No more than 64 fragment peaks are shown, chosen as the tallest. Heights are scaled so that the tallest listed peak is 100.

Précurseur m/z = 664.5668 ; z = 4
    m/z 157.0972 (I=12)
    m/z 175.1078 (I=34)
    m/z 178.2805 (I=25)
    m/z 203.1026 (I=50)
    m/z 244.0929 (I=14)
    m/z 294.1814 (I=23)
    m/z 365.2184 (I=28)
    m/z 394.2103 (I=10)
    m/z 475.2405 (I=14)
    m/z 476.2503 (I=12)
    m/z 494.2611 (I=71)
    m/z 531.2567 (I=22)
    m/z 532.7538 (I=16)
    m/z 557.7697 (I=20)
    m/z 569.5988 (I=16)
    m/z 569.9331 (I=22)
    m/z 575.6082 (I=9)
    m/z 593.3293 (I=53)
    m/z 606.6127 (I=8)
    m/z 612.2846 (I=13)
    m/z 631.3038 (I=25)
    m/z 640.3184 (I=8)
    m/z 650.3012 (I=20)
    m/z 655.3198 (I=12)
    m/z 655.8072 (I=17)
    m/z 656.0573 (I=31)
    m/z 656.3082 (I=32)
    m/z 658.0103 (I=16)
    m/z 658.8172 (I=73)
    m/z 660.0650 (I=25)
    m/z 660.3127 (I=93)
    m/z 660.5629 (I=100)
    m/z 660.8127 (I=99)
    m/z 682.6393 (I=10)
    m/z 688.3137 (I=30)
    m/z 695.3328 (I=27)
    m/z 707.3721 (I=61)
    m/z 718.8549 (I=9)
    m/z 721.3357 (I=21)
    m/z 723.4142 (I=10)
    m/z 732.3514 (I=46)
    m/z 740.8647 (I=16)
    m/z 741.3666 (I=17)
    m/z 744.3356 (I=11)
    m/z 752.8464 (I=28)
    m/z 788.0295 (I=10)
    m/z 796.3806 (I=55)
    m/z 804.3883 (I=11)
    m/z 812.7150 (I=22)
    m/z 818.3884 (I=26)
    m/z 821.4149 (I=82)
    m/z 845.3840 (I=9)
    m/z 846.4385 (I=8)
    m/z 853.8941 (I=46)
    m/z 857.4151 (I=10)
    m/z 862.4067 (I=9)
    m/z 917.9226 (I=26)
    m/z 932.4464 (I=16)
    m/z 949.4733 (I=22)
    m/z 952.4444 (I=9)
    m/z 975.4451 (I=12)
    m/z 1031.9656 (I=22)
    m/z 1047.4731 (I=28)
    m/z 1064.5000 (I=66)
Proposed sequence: TTPYKHEPFTNFQDQNNVEAFK
Reliability: high
Mods: none | Elemental formula: C120H171N31O38 | Calculated monoisotopic mass: 2654.2401 Da | Intensity explained: 78% | Bond coverage: 12 of 21 | From protein: 1-pyrroline-5-carboxylate dehydrogenase 2 (putC, P94391) | Taxon: Bacillus subtilis | Neutral mass: 2654.238 Da | Stretches of unproven order: P3-E7, P8-N11, F21-K22
Annotation: a2 at 175.1078, b2 at 203.1026, internal QD at 244.0929, y2 at 294.1814, y3 at 365.2184, y8 2+ at 475.2405, y4-H2O at 476.2503, y4 at 494.2611, b13 3+ at 531.2567, y9 2+ at 532.7538, b14 3+ at 569.5988, b14 3+ isotope at 569.9331, y5 at 593.3293, b15 3+ at 612.2846, b16 3+ at 650.3012, internal PYKHE at 655.3198, b11 2+ at 658.8172, prec-H2O 4+ at 660.0650, prec-NH3 4+ at 660.3127, prec-NH3 4+ isotope at 660.5629, prec-NH3 4+ 2nd isotope at 660.8127, b17 3+ at 688.3137, y6 at 707.3721, b18 3+ at 721.3357, b12 2+ at 732.3514, b20 3+ at 788.0295, b13 2+ at 796.3806, y7-NH3 at 804.3883, y20 3+ at 818.3884, y7 at 821.4149, b14-NH3 2+ at 845.3840, b14 2+ at 853.8941, b7 at 857.4151, b15 2+ at 917.9226, y8-NH3 at 932.4464, y8 at 949.4733, b17 2+ at 1031.9656, y9-NH3 at 1047.4731, y9 at 1064.5000

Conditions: Organism of origin: Bacillus subtilis subsp. subtilis str. 168. Sample conditions: strain: 168; material: cells, soluble proteome; treatment: in-cell crosslinking with DSSO; extract: crosslinked peptides enriched by cation exchange and size exclusion chromatography. For digestion, trypsin was used. For these measurements the instrument was Orbitrap Fusion Lumos.